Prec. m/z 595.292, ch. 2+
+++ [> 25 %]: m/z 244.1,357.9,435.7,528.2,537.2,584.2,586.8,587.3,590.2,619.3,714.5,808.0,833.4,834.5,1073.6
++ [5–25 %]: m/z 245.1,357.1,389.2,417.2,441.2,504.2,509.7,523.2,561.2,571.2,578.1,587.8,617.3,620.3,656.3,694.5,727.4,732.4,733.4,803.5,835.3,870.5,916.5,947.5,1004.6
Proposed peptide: WGITLDDQNK, probability 99%
Modifications: none
Intensity explained: 26%
Bonds covered: 6 of 9
Source protein: Cysteinyl-tRNA ligase anticodon binding domain-containing protein (AB1Y20_007417, A0AB34IW13)
Stretches of unproven order: W1-G2, Q8-K10
Interpreted peaks:
parent-NH3++	587.3
b2	244.1
y7	833.4
y5	619.3
b3	357.1
y4	504.2
y6	732.4
b5	571.2
y3	389.2
y7++	417.2

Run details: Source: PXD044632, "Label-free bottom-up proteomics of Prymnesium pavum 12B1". The sample was taken from Prymnesium parvum. Sample details: strain: 12B1; material: lyophilized cell pellet; extract: tryptic peptides (urea/SDS lysate). The proteins were cleaved with trypsin. Acquired on Orbitrap Fusion with CID. Expect fragment mass errors of up to 0.5 m/z.